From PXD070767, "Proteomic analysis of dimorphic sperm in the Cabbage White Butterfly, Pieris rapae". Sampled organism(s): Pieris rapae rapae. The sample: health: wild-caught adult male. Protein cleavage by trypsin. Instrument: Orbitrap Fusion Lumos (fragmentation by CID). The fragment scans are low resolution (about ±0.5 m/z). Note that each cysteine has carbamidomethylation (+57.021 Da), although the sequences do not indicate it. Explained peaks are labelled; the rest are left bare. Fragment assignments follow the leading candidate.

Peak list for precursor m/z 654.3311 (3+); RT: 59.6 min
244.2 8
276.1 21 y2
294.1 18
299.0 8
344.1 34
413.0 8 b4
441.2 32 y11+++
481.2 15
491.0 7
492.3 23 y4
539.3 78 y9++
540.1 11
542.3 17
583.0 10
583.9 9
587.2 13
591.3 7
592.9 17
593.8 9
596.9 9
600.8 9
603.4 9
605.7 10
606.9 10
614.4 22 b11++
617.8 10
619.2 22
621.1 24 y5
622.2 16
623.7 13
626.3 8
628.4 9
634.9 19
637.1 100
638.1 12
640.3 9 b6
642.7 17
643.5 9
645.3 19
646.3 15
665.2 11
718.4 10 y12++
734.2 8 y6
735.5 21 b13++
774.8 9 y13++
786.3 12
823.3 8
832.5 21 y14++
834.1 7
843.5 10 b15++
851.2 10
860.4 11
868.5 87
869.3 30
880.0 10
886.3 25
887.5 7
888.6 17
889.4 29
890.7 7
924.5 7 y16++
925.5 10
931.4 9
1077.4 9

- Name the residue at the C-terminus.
  Arginine, written R.

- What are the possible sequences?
    IAIDLNDKEQSLETDTR - very strong, 99%

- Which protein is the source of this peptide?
  Tektin (PIBRA_LOCUS2285, A0A9P0T5T9, Pieris brassicae), residues 375 to 391 (shared; other genes: 1).